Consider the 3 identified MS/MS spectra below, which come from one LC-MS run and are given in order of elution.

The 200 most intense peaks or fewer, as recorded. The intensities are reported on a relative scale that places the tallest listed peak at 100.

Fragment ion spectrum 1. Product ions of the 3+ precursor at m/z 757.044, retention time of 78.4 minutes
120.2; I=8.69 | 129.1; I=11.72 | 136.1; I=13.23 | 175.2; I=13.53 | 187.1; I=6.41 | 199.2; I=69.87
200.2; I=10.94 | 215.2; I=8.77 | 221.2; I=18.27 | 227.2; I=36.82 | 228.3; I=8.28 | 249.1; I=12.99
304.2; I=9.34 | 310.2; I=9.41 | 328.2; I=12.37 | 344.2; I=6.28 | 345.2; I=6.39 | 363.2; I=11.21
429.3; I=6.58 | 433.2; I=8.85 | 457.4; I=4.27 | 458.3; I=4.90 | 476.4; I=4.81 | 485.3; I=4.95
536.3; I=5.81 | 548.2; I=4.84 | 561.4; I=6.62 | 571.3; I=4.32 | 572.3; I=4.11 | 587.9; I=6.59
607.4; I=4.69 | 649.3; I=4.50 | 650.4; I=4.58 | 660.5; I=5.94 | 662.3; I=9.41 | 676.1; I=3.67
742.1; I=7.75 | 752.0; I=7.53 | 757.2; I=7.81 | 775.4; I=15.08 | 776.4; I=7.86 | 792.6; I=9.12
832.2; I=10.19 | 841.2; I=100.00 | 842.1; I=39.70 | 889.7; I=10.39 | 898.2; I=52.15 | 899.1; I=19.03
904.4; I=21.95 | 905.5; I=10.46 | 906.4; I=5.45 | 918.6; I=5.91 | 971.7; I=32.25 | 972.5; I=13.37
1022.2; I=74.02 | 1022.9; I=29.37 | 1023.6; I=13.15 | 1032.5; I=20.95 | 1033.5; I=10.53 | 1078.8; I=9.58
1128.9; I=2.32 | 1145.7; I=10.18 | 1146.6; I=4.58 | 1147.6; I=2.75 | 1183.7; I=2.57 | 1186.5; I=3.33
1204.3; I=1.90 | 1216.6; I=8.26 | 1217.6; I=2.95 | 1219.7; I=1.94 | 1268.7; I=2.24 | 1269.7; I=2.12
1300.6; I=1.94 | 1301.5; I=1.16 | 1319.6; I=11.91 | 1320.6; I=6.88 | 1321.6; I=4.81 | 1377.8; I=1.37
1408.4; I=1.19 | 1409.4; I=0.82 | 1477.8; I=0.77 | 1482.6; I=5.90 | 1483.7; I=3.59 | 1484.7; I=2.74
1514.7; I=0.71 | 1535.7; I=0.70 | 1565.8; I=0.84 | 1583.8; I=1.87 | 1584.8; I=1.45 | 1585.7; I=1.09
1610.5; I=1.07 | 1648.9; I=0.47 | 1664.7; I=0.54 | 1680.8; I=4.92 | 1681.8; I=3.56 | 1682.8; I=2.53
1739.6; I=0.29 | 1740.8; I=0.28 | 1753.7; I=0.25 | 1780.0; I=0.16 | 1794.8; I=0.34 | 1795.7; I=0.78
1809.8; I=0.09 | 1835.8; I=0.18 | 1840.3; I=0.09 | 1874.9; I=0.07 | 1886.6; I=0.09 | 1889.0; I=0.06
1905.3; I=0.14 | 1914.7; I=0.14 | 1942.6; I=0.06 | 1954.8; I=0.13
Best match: LLTFNPTYCALKELNDEER - 90%
Protein match: Ubiquitin conjugation factor E4 A (UBE4A, Q14139)
Peak assignments: 175.2: y1; 304.2: y2; 433.2: y3; 548.2: y4; 662.3: y5; 775.4: y6; 904.4: y7; 1032.5: y8; 1145.7: y9; 1216.6: y10; 1319.6: y11; 660.5: y11^2; 1482.6: y12; 742.1: y12^2; 1583.8: y13; 792.6: y13^2; 1680.8: y14; 841.2: y14^2; 898.2: y15^2; 971.7: y16^2; 1022.2: y17^2; 1078.8: y18^2; 227.2: b2; 328.2: b3; 310.2: b3-H2O; 457.4: b4-H2O; 571.3: b5-H2O; 199.2: a2; 120.2: immonium F; 136.1: immonium Y; 776.4: y6 iso1; 905.5: y7 iso1; 1033.5: y8 iso1; 1146.6: y9 iso1; 1217.6: y10 iso1; 1320.6: y11 iso1; 1483.7: y12 iso1; 1584.8: y13 iso1; 1681.8: y14 iso1

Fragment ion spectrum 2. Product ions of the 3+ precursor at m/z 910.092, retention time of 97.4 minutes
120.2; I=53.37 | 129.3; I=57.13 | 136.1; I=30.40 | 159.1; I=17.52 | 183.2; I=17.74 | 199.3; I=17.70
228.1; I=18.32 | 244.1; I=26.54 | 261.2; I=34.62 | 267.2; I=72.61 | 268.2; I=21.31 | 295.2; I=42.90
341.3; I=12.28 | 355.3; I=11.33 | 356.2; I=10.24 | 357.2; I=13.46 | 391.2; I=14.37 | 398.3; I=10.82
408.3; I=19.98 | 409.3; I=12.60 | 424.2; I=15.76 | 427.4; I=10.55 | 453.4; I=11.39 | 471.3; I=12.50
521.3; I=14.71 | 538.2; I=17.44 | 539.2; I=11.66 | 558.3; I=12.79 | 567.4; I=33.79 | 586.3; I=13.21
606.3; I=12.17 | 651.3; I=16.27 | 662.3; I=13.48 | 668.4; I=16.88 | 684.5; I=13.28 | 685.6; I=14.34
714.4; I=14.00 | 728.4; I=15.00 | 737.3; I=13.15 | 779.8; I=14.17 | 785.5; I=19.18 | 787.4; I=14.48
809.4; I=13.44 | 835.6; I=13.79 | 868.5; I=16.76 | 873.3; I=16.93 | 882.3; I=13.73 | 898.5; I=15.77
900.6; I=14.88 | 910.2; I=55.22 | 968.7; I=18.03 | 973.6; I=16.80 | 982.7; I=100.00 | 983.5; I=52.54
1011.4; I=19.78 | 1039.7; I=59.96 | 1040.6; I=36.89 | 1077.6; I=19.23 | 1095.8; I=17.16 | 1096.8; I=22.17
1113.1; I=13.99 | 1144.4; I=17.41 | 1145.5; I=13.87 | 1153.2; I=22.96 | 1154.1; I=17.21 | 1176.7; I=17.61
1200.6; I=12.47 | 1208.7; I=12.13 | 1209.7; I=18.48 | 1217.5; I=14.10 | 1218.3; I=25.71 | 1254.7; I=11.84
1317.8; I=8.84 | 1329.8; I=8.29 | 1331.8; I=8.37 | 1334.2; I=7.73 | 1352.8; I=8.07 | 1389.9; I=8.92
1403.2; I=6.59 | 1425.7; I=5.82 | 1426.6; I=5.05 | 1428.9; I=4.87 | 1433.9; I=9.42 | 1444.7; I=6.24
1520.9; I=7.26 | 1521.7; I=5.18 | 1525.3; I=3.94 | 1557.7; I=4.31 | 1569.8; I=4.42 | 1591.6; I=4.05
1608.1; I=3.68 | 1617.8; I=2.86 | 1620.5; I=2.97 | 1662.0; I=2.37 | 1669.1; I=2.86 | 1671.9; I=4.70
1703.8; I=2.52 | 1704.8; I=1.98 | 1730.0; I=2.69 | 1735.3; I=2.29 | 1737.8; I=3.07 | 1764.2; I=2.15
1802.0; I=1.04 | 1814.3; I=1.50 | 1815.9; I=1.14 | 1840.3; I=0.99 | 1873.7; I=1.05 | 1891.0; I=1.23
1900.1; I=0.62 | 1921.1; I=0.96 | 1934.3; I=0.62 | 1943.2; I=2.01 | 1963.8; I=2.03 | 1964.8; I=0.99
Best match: FFENLNPMGSASEKEFTDYLFNK - 98%
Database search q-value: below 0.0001; Protein match: Son of sevenless homolog 2 (SOS2, Q07890)
Peak assignments: 261.2: y2; 408.3: y3; 521.3: y4; 684.5: y5; 900.6: y7; 1176.7: y9; 1433.9: y11; 1520.9: y12; 1591.6: y13; 868.5: y15^2; 1963.8: y17; 982.7: y17^2; 1039.7: y18^2; 1153.2: y20^2; 1217.5: y21^2; 295.2: b2; 424.2: b3; 538.2: b4; 651.3: b5; 129.3: y1-H2O; 244.1: y2-NH3; 391.2: y3-NH3; 787.4: y13-H2O^2; 973.6: y17-H2O^2; 267.2: a2; 1208.7: b11 or y21-H2O^2; 120.2: immonium F; 136.1: immonium Y; 1964.8: y17 iso1

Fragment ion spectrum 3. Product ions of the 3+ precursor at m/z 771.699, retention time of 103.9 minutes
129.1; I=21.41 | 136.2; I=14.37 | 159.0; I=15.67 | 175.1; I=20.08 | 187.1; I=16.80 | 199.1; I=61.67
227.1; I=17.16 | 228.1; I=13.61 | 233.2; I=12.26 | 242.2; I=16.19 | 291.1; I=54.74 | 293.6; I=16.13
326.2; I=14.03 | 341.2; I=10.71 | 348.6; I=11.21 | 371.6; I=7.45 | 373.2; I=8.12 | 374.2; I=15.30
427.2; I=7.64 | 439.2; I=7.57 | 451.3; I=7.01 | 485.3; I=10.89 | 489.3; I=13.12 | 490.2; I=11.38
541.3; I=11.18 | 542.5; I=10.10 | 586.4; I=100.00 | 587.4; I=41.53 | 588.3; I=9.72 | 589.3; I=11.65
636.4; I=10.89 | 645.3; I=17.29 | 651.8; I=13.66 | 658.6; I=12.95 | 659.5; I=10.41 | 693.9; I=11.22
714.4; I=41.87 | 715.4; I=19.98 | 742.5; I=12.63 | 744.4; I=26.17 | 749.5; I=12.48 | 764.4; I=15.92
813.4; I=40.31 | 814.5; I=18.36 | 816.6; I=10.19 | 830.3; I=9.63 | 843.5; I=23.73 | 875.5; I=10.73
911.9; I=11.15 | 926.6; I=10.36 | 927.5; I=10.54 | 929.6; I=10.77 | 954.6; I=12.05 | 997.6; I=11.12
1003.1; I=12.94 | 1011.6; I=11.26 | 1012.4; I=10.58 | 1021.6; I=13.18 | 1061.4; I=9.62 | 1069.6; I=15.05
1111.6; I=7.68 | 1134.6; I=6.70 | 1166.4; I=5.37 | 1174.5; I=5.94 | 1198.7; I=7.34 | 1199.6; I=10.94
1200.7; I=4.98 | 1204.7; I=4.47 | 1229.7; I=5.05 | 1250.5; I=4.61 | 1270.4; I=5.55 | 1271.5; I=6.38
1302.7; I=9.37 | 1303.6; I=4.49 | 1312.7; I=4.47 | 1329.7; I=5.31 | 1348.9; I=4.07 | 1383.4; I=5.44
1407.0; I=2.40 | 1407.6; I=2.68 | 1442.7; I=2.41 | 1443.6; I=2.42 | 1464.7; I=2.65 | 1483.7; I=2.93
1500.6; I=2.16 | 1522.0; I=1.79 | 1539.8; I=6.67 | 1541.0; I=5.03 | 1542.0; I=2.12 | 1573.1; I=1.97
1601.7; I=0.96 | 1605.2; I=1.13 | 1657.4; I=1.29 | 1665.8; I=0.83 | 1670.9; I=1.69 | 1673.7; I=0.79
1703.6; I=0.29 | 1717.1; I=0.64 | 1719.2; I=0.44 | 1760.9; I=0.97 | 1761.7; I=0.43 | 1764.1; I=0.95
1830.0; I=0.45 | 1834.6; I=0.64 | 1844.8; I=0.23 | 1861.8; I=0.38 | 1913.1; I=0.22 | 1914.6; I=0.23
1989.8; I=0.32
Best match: ACDLGWWPNADLTGCEPIPVR - 90%
Protein match: Metabotropic glutamate receptor 1 (GRM1, Q13255)
Peak assignments: 291.1: y5^2; 813.4: y7; 1199.6: y11; 1270.4: y12; 927.5: y16^2; 929.6: b8; 1229.7: b11; 1443.6: b13; 1500.6: b14; 954.6: y9-NH3; 1464.7: y14-NH3; 1483.7: b14-NH3; 1011.6: b19-H2O^2; 175.1: y1 or b2; 159.0: immonium W; 814.5: y7 iso1; 1200.7: y11 iso1

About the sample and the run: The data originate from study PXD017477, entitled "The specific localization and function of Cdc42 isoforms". Material from Homo sapiens was analysed. GFP-Trap pull-down from transfected HEK cell lysates, on-bead trypsin/LysC digestion, C18 StageTip desalting; nanoLC C18 50 cm, 100 min gradient, Orbitrap Fusion with HCD and ion-trap MS/MS; Sequest HT/Proteome Discoverer search results (.msf). Recorded for this sample: strain: HEK; material: cell lysate; extract: GFP-Trap immunoprecipitation, on-bead trypsin/LysC digest; time: 2 days after transfection. The proteins had been digested by trypsin. Mass spectrometer Orbitrap Fusion, fragmentation HCD. Expect fragment mass errors of up to 0.5 m/z.